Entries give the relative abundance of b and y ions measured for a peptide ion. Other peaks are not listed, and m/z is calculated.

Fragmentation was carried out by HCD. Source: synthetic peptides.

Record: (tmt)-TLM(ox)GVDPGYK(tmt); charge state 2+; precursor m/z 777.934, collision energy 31
331.218	7 b1
376.276	7 y1
444.302	7 b2
539.339	2 y2
591.337	4 b3
596.361	1 y3
648.359	1 b4
693.413	100 y4
747.427	4 b5
808.440	7 y5
862.454	46 b6
964.530	5 y7
1111.566	2 y8
1179.592	2 b9
1224.650	1 y9

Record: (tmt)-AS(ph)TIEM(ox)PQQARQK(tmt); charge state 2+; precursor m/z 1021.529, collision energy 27
301.207	38 b1
376.276	36 y1
468.206	42 b2
504.334	21 y2
569.253	15 b3
660.435	27 y3
682.337	46 b4
731.473	22 y4
787.930	20 y11^2
811.380	68 b5
871.429	22 y12^2
958.415	37 b6
1084.642	100 y7
1231.678	42 y8

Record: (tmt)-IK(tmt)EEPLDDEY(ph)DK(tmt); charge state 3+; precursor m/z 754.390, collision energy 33
343.254	7 b1
350.760	6 b2^2
376.276	50 y1
415.281	22 b3^2
479.802	89 b4^2
491.303	10 y2
528.329	20 b5^2
584.871	34 b6^2
642.384	100 b7^2
652.286	15 y8^2
699.898	73 b8^2
734.332	16 y3
764.419	24 b9^2
863.375	16 y4
885.934	7 b10^2
943.447	32 b11^2
958.597	14 b4
959.958	5 y11^2
978.402	32 y5
1093.429	18 y6
1206.513	3 y7
1303.566	21 y8

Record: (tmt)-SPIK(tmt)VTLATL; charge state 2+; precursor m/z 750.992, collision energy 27
233.150	4 y2
304.187	1 y3
317.202	26 b1
492.336	13 b5^2
518.318	1 y5
527.339	2 b3
542.860	17 b6^2
592.894	4 y9^2
599.402	58 b7^2
634.921	100 b8^2
685.445	91 b9^2
974.645	1 y7
983.665	2 b5
1084.713	1 b6
1184.782	10 y9
1197.797	1 b7
1268.834	1 b8

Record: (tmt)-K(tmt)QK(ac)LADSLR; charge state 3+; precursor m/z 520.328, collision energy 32
175.119	33 y1
288.203	2 y2
294.218	8 b1^2
358.247	5 b2^2
375.235	60 y3
443.300	18 b3^2
490.262	3 y4
499.842	15 b4^2
535.360	11 b5^2
561.299	7 y5
587.428	2 b1
592.874	100 b6^2
636.390	39 b7^2
674.383	7 y6
692.932	15 b8^2
844.489	3 y7
972.547	2 y8

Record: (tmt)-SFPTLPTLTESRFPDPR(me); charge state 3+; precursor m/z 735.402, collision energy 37
189.135	16 y1
286.187	100 y2
317.202	15 b1
444.738	1 y7^2
464.271	18 b2
662.371	7 b4
775.455	10 b5
780.435	1 b12^2
870.968	1 y15^2
960.009	22 b15^2
973.556	1 b7
1086.640	1 b8
1316.730	1 b10

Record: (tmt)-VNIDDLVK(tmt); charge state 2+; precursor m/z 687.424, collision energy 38
329.239	64 b1
376.276	100 y1
443.282	50 b2
475.344	35 y2
556.366	14 b3
588.428	84 y3
671.393	53 b4
703.455	51 y4
786.419	86 b5
818.482	31 y5
899.504	34 b6
931.566	14 y6
998.572	27 b7
1045.609	30 y7

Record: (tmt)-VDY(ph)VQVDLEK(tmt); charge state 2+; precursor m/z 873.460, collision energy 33
329.239	54 b1
376.276	76 y1
444.266	79 b2
505.318	29 y2
618.402	100 y3
687.295	26 b3
733.429	41 y4
786.364	28 b4
832.498	27 y5
914.422	32 b5
960.556	23 y6
1013.491	22 b6
1059.625	11 y7
1128.518	49 b7
1241.602	7 b8
1302.654	16 y8
1370.644	14 b9
1417.681	17 y9

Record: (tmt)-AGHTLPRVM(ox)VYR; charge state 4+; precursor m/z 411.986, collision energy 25
175.119	5 y1
248.147	37 b3^2
298.671	35 b4^2
301.207	2 b1
312.841	2 y7^3
338.182	3 y2
355.213	5 b5^2
358.229	27 b2
437.251	24 y3
468.758	100 y7^2
490.941	2 b11^3
495.288	16 b3
525.300	29 y8^2
575.824	53 y9^2
596.335	5 b4